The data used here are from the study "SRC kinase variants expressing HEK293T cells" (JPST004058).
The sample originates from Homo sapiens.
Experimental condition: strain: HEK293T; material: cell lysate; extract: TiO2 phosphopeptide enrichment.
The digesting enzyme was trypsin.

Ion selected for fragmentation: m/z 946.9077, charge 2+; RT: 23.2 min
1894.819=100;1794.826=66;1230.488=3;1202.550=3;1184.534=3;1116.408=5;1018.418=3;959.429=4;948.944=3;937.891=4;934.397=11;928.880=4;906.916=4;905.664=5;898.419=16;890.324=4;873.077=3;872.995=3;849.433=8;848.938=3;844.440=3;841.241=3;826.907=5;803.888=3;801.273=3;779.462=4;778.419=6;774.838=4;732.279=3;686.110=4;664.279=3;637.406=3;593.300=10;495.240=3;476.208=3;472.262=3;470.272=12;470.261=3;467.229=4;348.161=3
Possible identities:
* TSSAFVGKT[Phospho]PEAS[Phospho]PEPK | 0.90
Chemical formula: C76H123N19O33P2
Calculated mass: 1891.8006 Da
Intensity explained: 14%
Cleavages seen: 4 of 16
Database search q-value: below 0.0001
From protein: 26S proteasome non-ATPase regulatory subunit 1 (PSMD1, Q99460)
Species: Homo sapiens
Measured neutral mass: 1891.801 Da
Order not fixed by the main ion series: T1-V6, G7-K8, P10-S13, P14-K17
Peak annotations:
- y8, 934.397
- b6, 593.300
- b8, 778.419
- precursor-H2O^2+, 937.891
- b9, 959.429
- y11-H3PO4, 1202.550
- y15-H3PO4^2+, 803.888
- y4, 470.261
- b5-H2O, 476.208